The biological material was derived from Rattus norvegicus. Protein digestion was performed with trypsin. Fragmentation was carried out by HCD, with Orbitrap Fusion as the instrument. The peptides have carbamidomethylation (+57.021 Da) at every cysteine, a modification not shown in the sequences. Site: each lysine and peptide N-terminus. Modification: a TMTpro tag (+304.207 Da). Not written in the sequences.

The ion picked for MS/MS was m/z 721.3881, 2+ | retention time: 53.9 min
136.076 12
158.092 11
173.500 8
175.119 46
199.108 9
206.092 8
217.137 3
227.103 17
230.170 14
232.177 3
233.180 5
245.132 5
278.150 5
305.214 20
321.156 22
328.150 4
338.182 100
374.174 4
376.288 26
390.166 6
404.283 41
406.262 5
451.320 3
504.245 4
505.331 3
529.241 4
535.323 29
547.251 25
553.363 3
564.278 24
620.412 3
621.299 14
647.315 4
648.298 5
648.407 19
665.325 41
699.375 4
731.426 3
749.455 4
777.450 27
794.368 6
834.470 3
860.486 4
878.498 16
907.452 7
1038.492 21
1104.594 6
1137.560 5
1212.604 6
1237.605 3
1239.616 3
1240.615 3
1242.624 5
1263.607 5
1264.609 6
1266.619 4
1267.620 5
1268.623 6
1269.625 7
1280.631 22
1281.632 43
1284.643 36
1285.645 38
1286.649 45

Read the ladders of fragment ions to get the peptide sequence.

Precursor: m/z 721.3881; charge: 2+; neutral mass: 1440.762 Da.

The y series is read from the C-terminus and starts from water plus a proton (19.018):
y1 175.119: +156.101 = R
y2 338.182: +163.063 = Y
y4 564.278: +226.096 = a mass that would fit E + P
y5 665.325: +101.047 = T
y6 794.368: +129.043 = E
y7 907.452: +113.084 = L/I
y8 1038.492: +131.040 = M
Step from the final y ion to the whole peptide (MH+): 403.28 = V with the terminal +304.21

The b-ion series, read from the N-terminus, with a start of 1.007 (one proton):
b1 404.283: +403.276 = V with the terminal +304.21
b2 535.323: +131.040 = M
b3 648.407: +113.084 = L/I
b4 777.450: +129.043 = E
b5 878.498: +101.048 = T
b7 1104.594: +226.096 = a mass that would fit E + P
Between the last b ion and the whole peptide (MH+ - H2O): 319.16 = a mass that would fit R + Y

Reading, N- to C-terminus: VMLET<226.096>YR (unresolved stretches are given as masses). L stands for leucine or isoleucine, which have the same mass.

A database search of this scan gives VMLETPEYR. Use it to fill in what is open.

226.096: PE, 226.095 by calculation
Its calculated mass is 1440.761 Da, and the precursor gives 1440.762.

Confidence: near certain, 99%
Fragment matches: 136.076: imm. Y; 158.092: y1-NH3; 175.119: y1; 199.108: internal TP; 217.137: internal ML-CO; 227.103: internal PE; 245.132: internal ML; 305.214: cleaved tag; 321.156: y2-NH3; 328.150: internal ETP; 338.182: y2; 374.174: internal MLE; 376.288: a1; 390.166: internal PEY; 404.283: b1; 535.323: b2; 547.251: y4-NH3; 564.278: y4; 620.412: a3; 647.315: y5-H2O; 648.298: y5-NH3; 648.407: b3; 665.325: y5; 749.455: a4; 777.450: b4; 794.368: y6; 860.486: b5-H2O; 878.498: b5; 907.452: y7; 1038.492: y8; 1104.594: b7